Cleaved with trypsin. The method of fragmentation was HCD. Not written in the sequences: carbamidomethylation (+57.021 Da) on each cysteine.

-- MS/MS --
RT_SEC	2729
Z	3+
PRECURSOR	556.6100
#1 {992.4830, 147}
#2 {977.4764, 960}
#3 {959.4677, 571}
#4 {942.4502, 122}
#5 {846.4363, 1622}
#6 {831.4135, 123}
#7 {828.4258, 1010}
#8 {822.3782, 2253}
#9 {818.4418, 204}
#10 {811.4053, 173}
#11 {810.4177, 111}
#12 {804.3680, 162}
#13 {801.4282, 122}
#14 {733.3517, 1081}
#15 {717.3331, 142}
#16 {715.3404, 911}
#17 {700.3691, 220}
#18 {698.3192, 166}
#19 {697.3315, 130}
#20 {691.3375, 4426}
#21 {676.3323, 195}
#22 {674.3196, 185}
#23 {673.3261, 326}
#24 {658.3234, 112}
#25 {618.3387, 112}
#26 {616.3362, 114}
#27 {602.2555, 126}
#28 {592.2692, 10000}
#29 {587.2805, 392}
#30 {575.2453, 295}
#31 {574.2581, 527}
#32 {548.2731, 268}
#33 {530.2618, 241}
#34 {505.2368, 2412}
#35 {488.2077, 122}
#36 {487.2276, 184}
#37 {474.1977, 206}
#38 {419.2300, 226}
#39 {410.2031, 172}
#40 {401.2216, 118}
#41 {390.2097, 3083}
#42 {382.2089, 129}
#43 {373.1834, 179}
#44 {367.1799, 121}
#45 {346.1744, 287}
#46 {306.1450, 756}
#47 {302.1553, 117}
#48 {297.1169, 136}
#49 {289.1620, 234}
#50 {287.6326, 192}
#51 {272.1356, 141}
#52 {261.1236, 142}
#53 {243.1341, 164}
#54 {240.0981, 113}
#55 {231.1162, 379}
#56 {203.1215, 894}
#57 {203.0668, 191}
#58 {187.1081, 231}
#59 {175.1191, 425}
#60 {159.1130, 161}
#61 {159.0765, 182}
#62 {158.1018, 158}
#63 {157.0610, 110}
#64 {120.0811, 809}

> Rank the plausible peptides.
1) TGFLEQGLMVSDTNR (confidence 0.99)

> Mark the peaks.
175.1191 y1
289.1620 y2
390.2097 y3
505.2368 y4
592.2692 y5
691.3375 y6
346.1744 y6^2+
822.3782 y7
992.4830 y9
159.0765 b2
306.1450 b3
419.2300 b4
548.2731 b5
676.3323 b6
733.3517 b7
846.4363 b8
977.4764 b9
272.1356 y2-NH3
373.1834 y3-NH3
487.2276 y4-H2O
488.2077 y4-NH3
574.2581 y5-H2O
575.2453 y5-NH3
287.6326 y5-H2O^2+
673.3261 y6-H2O
804.3680 y7-H2O
401.2216 b4-H2O
530.2618 b5-H2O
658.3234 b6-H2O
715.3404 b7-H2O
828.4258 b8-H2O
959.4677 b9-H2O
818.4418 a8
159.1130 internal VS-CO
187.1081 internal VS
203.0668 internal SD
203.1215 internal MV-CO
231.1162 internal MV
243.1341 internal LE
302.1553 internal GLM
120.0811 imm(F)

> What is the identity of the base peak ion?
m/z 592.2692 is assigned as y5, that is, the last 5 residues (SDTNR), charge 1+.

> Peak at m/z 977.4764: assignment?
The ion observed at m/z 977.4764 is b9. It represents the first 9 residues (TGFLEQGLM), charge 1+.

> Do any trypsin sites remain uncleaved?
The peptide contains none.

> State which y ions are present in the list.
y1, y2, y3, y4, y5, y6, y7 and y9.